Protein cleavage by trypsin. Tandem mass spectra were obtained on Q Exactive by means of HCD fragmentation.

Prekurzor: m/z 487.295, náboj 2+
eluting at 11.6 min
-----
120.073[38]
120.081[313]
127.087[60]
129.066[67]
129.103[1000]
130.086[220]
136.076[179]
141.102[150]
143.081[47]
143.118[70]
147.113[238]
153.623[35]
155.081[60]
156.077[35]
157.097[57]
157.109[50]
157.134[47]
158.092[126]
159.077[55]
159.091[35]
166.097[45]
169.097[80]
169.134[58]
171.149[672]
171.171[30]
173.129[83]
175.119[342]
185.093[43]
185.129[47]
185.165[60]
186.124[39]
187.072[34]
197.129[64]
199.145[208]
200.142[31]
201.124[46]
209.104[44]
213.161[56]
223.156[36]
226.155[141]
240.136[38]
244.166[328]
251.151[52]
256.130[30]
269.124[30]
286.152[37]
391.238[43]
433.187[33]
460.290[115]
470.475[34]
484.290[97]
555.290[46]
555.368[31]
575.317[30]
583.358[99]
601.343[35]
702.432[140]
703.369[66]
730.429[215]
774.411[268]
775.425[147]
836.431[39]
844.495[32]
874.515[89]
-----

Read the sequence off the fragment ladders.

The neutral mass calculated from the precursor m/z 487.295 and charge 2+ is 972.575 Da.

Reading the y ions from the C-terminus, with water plus a proton (19.018) as the start:
y1 147.113: +128.095 = K
y2 244.166: +97.053 = P
y3 391.238: +147.072 = F
y ion 874.515: +483.277 = a gap of unknown composition
From the final y ion to the full peptide (MH+): 99.07 = V

The b ladder begins at 1.007 (a proton) and is read from the N-terminus:
b2 199.145: +198.138 = tentatively V + V
b4 484.290: +285.145 = maybe E + R, or V + W; order not shown
b5 583.358: +99.068 = V
b6 730.429: +147.071 = F
Whole peptide (MH+, less water) minus the last b ion: 225.14 = maybe K + P; order not shown

Between the cleavages of b 199.145 and y 874.515, by the precursor mass: 99.07 = V

These singly charged ions give only part of the sequence: VV[gap 285.145]VFPK.

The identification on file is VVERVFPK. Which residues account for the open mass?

285.145 Da is ER, whose residues add up to 285.144.
The whole peptide comes to 972.576 Da, against 972.575 measured.

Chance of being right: 0.99
Peak annotations: y1-H2O 129.103 | a2 171.149 | y2 244.166 | imm. F 120.081 | y1 147.113 | y1-NH3 130.086 | b6 730.429 | b2 199.145 | y2-H2O 226.155 | a6 702.432 | b5 583.358 | b4 484.290 | y7 874.515 | y3 391.238